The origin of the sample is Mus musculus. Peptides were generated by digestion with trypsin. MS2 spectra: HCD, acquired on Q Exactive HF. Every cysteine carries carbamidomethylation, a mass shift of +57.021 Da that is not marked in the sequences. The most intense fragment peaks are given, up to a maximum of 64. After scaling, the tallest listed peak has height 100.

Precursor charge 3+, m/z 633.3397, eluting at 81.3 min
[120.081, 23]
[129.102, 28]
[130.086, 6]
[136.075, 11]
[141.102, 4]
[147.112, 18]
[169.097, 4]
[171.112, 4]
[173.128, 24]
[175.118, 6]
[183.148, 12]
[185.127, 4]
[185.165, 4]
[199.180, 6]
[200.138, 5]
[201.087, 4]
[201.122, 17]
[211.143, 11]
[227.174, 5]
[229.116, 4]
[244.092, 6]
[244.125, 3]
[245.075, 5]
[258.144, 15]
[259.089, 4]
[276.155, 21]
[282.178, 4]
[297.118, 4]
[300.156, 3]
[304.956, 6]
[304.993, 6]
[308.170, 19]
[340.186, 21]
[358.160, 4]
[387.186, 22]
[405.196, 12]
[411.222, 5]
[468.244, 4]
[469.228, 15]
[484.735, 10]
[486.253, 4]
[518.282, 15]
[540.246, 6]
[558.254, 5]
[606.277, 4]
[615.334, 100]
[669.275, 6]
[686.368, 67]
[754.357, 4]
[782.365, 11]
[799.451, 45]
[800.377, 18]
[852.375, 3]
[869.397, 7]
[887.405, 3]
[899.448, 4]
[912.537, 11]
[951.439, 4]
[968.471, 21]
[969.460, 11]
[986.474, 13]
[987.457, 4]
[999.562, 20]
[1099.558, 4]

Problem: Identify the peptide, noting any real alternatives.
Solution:
1. ENAKDELVSLLAPLEEK (confident, 99%)

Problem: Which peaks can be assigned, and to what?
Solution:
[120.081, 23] ?
[129.102, 28] y1-18
[130.086, 6] y1-17
[136.075, 11] ?
[141.102, 4] int(AP-28)
[147.112, 18] y1
[169.097, 4] int(AP)
[171.112, 4] ?
[173.128, 24] int(SL-28)
[175.118, 6] ?
[183.148, 12] int(PL-28)
[185.127, 4] int(LA)
[185.165, 4] ?
[199.180, 6] int(LL-28)
[200.138, 5] int(AK)
[201.087, 4] ?
[201.122, 17] int(SL)
[211.143, 11] int(PL)
[227.174, 5] int(LL)
[229.116, 4] ?
[244.092, 6] b2
[244.125, 3] ?
[245.075, 5] int(DE)
[258.144, 15] y2-18
[259.089, 4] ?
[276.155, 21] y2
[282.178, 4] int(LAP)
[297.118, 4] b3-18
[300.156, 3] ?
[304.956, 6] ?
[304.993, 6] ?
[308.170, 19] y5^2
[340.186, 21] int(PLE)
[358.160, 4] int(DEL)
[387.186, 22] y3-18
[405.196, 12] y3
[411.222, 5] int(APLE)
[468.244, 4] ?
[469.228, 15] int(PLEE)
[484.735, 10] b9-18^2
[486.253, 4] int(KDEL)
[518.282, 15] y4
[540.246, 6] b5-18
[558.254, 5] b5
[606.277, 4] ?
[615.334, 100] y5
[669.275, 6] b6-18
[686.368, 67] y6
[754.357, 4] ?
[782.365, 11] b7-18
[799.451, 45] y7
[800.377, 18] b7
[852.375, 3] ?
[869.397, 7] ?
[887.405, 3] ?
[899.448, 4] b8
[912.537, 11] y8
[951.439, 4] ?
[968.471, 21] b9-18
[969.460, 11] b9-17
[986.474, 13] b9
[987.457, 4] ?
[999.562, 20] y9
[1099.558, 4] b10

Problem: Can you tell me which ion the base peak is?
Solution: The ion y5 gives the peak at m/z 615.334; it corresponds to the last 5 residues (PLEEK), charge 1+.